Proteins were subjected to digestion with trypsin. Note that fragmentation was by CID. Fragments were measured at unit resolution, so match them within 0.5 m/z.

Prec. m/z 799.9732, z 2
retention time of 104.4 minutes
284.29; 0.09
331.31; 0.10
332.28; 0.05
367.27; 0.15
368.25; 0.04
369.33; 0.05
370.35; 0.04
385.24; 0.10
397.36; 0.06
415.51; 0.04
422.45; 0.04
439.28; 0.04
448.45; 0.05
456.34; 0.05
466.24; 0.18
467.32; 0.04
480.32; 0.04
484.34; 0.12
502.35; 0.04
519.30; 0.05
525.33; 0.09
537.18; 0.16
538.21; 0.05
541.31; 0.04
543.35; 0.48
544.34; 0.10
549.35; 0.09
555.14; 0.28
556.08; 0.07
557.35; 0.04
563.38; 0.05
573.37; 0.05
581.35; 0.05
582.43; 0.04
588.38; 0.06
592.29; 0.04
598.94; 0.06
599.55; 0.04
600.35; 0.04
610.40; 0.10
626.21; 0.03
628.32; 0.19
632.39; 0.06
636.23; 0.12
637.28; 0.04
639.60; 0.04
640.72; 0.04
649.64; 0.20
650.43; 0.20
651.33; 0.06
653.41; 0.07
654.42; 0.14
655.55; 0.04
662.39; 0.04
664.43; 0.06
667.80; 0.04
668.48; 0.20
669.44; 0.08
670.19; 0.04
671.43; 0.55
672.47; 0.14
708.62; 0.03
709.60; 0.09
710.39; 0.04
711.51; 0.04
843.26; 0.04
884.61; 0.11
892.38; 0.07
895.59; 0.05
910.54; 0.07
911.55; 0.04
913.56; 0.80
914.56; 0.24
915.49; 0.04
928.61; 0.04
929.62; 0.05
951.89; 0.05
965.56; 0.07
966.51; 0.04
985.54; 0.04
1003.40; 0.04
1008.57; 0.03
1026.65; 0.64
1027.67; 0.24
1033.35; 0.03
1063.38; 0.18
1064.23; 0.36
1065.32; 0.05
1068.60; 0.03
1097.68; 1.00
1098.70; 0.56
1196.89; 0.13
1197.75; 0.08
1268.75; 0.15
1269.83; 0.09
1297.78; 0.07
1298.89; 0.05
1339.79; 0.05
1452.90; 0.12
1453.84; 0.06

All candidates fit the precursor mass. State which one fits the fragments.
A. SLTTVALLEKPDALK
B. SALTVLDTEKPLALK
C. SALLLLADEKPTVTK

Which one? A, SLTTVALLEKPDALK.

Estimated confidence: secure, 99%
Peak labels: [(284.29, "b3-H2O"), (331.31, "y3"), (385.24, "b4-H2O"), (484.34, "b5-H2O"), (502.35, "b5"), (525.33, "y5-H2O"), (543.35, "y5"), (544.34, "y5+i"), (549.35, "y10²⁺"), (573.37, "b6"), (598.94, "y11²⁺"), (649.64, "y12²⁺"), (653.41, "y6-H2O"), (654.42, "y6-NH3"), (655.55, "y6-NH3+i"), (668.48, "b7-H2O"), (669.44, "b7-H2O+i"), (671.43, "y6"), (672.47, "y6+i"), (895.59, "y8-H2O"), (910.54, "b9-H2O"), (911.55, "b9-H2O+i"), (913.56, "y8"), (914.56, "y8+i"), (928.61, "b9"), (1008.57, "y9-H2O"), (1026.65, "y9"), (1027.67, "y9+i"), (1097.68, "y10"), (1098.70, "y10+i"), (1196.89, "y11"), (1197.75, "y11+i"), (1268.75, "b12"), (1269.83, "b12+i"), (1297.78, "y12"), (1298.89, "y12+i"), (1339.79, "b13"), (1452.90, "b14"), (1453.84, "b14+i")]